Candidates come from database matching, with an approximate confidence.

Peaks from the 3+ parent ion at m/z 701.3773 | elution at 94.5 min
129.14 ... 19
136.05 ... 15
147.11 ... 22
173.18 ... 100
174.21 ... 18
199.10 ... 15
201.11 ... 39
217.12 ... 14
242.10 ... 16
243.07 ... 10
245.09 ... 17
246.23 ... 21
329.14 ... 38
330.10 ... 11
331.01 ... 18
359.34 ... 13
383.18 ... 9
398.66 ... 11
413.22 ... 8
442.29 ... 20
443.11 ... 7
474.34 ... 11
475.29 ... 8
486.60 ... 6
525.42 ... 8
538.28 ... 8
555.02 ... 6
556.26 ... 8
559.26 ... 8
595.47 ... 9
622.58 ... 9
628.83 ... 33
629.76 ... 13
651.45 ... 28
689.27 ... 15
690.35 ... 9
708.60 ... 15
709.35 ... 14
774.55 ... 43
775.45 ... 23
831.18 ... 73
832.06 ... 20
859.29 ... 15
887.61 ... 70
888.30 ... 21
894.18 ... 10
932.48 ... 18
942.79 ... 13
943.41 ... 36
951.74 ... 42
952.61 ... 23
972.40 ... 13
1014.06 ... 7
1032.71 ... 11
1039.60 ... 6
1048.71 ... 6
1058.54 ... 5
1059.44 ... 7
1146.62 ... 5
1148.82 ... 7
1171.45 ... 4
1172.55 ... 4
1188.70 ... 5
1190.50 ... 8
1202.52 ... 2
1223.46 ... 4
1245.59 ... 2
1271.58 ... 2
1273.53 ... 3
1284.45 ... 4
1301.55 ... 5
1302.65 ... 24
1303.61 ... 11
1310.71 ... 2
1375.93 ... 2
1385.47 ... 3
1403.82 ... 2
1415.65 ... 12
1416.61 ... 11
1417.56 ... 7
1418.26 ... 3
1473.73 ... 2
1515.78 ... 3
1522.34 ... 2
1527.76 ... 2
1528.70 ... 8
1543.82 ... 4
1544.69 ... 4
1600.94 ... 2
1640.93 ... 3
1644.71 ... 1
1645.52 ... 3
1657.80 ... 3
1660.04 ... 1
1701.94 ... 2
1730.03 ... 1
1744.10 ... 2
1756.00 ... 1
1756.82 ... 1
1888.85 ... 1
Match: SLQLLMDRVDELSQDIVK
Probability correct: 0.99
Modified residues: none | Mass error: +0.6 ppm | Explained intensity: 49% | Source protein: Eukaryotic translation initiation factor 3 subunit H (EIF3H, A0A974CPR7) | Residues: 224-241 | Species: Xenopus laevis | Measured neutral mass: 2101.110 Da | Stretches of unproven order: S1-L2, R8-L12, S13-Q14
What each peak is:
* 147.11 = y1
* 246.23 = y2
* 359.34 = y3
* 474.34 = y4
* 689.27 = y6
* 1301.55 = y11
* 651.45 = y11^2
* 709.35 = y12^2
* 774.55 = y13^2
* 831.18 = y14^2
* 887.61 = y15^2
* 951.74 = y16^2
* 201.11 = b2
* 329.14 = b3
* 442.29 = b4
* 129.14 = y1-H2O
* 628.83 = y16-H2O^3
* 538.28 = b5-NH3
* 1039.60 = b9-NH3
* 173.18 = a2
* 443.11 = b4+i

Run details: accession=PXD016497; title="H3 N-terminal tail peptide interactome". The origin of the sample is Xenopus laevis. Sample details: material: egg extract; extract: biotinylated H3.3 N-terminal tail peptide pull-down, streptavidin beads. Proteins were subjected to digestion with trypsin. The spectra come from Orbitrap Fusion, and fragmentation was by HCD. Fragments were measured at unit resolution, so match them within 0.5 m/z.